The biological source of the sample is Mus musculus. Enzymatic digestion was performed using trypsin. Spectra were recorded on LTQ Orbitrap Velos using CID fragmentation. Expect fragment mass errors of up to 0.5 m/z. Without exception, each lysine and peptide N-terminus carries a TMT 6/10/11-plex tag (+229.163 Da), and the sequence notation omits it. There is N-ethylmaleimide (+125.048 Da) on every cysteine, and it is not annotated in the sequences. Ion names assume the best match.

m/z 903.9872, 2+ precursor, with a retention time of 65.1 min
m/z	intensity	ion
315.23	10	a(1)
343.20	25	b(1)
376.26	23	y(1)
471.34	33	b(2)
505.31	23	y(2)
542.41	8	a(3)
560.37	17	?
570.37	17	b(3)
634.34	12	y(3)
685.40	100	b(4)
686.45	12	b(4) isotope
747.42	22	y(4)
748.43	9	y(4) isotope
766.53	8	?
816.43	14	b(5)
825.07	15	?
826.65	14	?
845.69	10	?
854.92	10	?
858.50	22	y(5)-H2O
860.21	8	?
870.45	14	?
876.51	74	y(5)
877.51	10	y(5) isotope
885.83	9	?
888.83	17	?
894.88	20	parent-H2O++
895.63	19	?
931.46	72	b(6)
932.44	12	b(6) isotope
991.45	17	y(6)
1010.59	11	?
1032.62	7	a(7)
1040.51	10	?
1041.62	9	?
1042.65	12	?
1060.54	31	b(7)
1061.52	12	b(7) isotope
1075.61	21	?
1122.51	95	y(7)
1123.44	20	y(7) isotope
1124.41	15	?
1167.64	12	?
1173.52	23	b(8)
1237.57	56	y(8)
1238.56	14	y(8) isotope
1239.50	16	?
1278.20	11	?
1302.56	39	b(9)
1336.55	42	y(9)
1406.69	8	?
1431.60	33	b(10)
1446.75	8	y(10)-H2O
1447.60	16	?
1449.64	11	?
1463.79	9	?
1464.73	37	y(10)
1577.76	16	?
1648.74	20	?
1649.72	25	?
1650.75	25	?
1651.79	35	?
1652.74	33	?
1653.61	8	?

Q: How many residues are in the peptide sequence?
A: Length: 11 residues.

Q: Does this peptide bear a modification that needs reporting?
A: None.

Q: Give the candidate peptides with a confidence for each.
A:
  LQVDMDELEEK [0.99]

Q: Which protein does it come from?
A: TATA element modulatory factor (Tmf1, B9EKI3), residues 640 to 650.

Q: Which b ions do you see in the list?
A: b1, b2, b3, b4, b5, b6, b7, b8, b9 and b10.